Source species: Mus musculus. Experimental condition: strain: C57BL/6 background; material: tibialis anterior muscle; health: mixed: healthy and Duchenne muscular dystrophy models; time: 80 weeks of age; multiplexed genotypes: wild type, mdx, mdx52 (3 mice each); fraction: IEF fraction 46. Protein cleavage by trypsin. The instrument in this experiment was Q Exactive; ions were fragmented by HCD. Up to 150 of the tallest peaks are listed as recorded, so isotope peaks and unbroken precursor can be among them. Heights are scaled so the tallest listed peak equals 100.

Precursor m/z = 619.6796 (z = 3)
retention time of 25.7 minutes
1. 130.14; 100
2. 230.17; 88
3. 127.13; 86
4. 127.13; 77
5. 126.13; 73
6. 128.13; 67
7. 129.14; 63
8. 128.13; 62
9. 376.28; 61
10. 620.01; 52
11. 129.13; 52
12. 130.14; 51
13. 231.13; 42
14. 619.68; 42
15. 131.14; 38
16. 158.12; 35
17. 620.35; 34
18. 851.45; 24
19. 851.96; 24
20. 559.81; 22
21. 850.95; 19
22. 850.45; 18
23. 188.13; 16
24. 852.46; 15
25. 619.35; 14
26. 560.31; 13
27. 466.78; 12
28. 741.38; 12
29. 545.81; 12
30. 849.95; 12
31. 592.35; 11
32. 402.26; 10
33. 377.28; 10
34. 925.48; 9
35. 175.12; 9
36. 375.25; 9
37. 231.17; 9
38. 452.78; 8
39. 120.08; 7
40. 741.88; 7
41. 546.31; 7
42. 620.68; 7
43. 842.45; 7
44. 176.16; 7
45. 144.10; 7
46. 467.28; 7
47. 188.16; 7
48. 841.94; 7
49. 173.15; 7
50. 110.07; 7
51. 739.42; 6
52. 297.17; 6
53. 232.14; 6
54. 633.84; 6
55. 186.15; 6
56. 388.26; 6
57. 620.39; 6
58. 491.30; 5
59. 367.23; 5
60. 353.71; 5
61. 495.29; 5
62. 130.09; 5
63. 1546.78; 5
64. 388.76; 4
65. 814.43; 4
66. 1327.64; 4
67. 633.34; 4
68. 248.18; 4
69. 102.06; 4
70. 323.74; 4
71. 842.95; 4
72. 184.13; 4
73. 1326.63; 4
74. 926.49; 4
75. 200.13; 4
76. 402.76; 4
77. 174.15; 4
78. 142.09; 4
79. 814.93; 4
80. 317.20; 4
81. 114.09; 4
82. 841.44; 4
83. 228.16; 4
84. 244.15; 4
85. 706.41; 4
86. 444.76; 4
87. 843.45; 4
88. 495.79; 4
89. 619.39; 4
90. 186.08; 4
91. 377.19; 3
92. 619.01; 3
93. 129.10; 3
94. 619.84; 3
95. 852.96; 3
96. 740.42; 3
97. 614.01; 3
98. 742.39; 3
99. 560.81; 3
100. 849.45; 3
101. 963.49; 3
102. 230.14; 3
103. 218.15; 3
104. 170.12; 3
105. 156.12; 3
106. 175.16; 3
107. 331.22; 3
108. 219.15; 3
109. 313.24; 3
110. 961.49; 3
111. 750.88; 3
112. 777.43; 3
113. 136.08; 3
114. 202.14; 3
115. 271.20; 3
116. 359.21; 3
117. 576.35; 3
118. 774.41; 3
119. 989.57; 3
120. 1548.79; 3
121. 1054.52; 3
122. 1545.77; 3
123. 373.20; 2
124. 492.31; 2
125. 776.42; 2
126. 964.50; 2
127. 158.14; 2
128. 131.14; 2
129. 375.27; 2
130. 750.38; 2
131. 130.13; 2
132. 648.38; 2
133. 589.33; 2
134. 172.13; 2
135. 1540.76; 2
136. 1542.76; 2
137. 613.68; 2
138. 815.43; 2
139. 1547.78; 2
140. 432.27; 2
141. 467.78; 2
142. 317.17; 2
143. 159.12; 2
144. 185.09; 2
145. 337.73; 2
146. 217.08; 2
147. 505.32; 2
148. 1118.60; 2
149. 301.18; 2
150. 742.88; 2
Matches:
1) [+229.1629]-SK[+229.1629]EEGEFTDK[+229.1629] - 0.99
Calculated monoisotopic mass: 1856.0136 Da
Precursor mass error: +1.8 ppm
Share of listed intensity explained: 69%
Protein's organism: Mus musculus
Precursor neutral mass: 1856.017 Da
Labelled peaks:
  102.06 Imm-E
  120.08 Imm-F
  126.13 tag reporter
  127.13 tag reporter
  127.13 tag reporter
  128.13 tag reporter
  128.13 tag reporter
  129.13 tag reporter
  129.14 tag reporter
  130.13 tag reporter
  130.14 tag reporter
  130.14 tag reporter
  131.14 tag reporter
  131.14 tag reporter
  230.17 tag ion
  231.17 tag ion isotope
  317.20 b1
  337.73 b2 2+
  376.28 y1
  377.28 y1 isotope
  402.26 b3 2+
  402.76 b3 2+ isotope
  466.78 b4 2+
  467.28 b4 2+ isotope
  467.78 b4 2+ 2nd isotope
  491.30 y2
  492.31 y2 isotope
  495.29 b5 2+
  495.79 b5 2+ isotope
  559.81 b6 2+
  560.31 b6 2+ isotope
  560.81 b6 2+ 2nd isotope
  592.35 y3
  613.68 precursor-H2O 3+
  614.01 precursor-H2O 3+ isotope
  619.68 precursor 3+
  620.01 precursor 3+ isotope
  620.35 precursor 3+ 2nd isotope
  620.68 precursor 3+ 3rd isotope
  633.34 b7 2+
  633.84 b7 2+ isotope
  739.42 y4
  740.42 y4 isotope
  741.38 b9 2+
  741.88 b9 2+ isotope
  742.39 b9 2+ 2nd isotope
  742.88 b9 2+ 3rd isotope
  850.45 y5-H2O
  925.48 y6
  926.49 y6 isotope
  989.57 b5
  1054.52 y7
  1118.60 b6